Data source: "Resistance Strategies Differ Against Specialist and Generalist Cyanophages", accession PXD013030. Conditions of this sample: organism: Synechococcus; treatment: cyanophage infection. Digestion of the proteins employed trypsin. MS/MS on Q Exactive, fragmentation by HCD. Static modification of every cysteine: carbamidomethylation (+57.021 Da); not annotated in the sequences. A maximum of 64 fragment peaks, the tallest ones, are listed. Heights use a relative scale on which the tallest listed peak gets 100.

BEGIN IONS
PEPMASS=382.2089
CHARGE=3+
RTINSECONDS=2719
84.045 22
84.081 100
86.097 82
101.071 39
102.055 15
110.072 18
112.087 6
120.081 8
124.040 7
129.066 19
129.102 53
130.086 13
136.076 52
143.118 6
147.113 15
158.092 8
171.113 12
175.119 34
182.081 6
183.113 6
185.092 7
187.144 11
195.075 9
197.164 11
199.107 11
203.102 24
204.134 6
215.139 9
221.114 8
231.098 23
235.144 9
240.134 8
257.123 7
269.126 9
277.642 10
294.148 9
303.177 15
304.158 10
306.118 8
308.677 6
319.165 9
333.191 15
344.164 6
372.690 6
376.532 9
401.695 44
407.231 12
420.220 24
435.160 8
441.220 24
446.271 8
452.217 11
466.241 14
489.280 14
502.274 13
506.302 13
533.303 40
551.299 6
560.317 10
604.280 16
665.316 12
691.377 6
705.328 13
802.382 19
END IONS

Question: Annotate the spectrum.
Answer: 175.119 y_1 +R, 304.158 y_2 +E, 441.220 y_3 +H, 221.114 y_3^2+, 604.280 y_4 +Y, 705.328 y_5 +T, 802.382 y_6 +P, 401.695 y_6^2+, 452.217 y_7^2+ +T, 158.092 y_1-17, 344.164 y_5-18^2+, 376.532 precursor-17^3+, 84.045 immonium E-18, 84.081 immonium K-17, 86.097 immonium L/I, 102.055 immonium E, 110.072 immonium H, 112.087 immonium R-17, 136.076 immonium Y

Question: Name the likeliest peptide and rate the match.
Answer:
#1 KITPTYHER (0.99)